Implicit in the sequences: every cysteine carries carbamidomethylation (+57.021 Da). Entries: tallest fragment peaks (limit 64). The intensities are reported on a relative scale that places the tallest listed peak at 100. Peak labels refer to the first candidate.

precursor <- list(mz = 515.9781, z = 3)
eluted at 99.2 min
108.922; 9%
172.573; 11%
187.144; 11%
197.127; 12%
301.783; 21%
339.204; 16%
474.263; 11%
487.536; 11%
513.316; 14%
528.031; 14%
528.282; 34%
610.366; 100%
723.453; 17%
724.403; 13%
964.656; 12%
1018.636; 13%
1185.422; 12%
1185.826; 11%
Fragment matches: 513.316: y4, 610.366: y5, 723.453: y6, 1018.636: y9, 528.282: b5, 724.403: b7, 197.127: PV internal, 339.204: PLQ internal
Candidate: M(+15.99)APVLPVVLPLQPR
Probability correct: 0.90
PTMs: oxidation on M1
Monoisotopic mass: 1544.9113 Da
Intensity explained: 64%
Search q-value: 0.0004
Source protein: Rod outer segment membrane protein 1 (Rom1, P32958)
Precursor neutral mass: 1544.912 Da
Order not shown by the fragments: M1-L5, P6-V7, L11-R14

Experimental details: Species listed for the study: Bos taurus and Mus musculus. Conditions of this sample: material: retina serial section; section number: 2. Cleavage enzyme: trypsin. For these measurements the instrument was Q Exactive HF and fragmentation was done by HCD.